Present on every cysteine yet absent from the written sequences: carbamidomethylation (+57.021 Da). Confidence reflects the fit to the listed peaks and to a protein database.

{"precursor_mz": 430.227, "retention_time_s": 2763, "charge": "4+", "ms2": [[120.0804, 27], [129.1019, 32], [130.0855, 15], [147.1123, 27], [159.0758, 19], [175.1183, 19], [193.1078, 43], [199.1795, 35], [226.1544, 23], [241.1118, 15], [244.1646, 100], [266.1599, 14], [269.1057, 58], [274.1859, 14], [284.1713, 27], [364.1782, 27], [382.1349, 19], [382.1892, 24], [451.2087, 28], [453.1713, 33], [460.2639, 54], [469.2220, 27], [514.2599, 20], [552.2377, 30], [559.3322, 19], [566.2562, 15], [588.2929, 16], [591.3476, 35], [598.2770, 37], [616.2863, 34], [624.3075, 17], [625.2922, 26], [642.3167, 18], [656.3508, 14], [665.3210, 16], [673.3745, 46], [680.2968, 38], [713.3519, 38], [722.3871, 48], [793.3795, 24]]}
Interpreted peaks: 147.1123 is y1, 284.1713 is y2, 514.2599 is y4, 642.3167 is y5, 713.3519 is y6, 129.1019 is y1-H2O, 130.0855 is y1-NH3, 266.1599 is y2-H2O, 624.3075 is y5-H2O, 625.2922 is y5-NH3, 199.1795 is a2
Putative peptide: LIDEHAVQVAQTEHK
Probability: 90%
PTMs: none
Explained intensity: 23%
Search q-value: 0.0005
Organism: Mytilus edulis
Precursor neutral mass: 1716.879 Da

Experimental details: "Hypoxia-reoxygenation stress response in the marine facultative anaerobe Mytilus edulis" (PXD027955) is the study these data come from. Species sampled: Mytilus edulis. Sample details: material: digestive gland mitochondria; extract: phosphoprotein enrichment; treatment: hypoxia-reoxygenation (10 min anoxia, 15 min reoxygenation). The proteins had been digested by trypsin. Measurements were performed with Q Exactive as the instrument.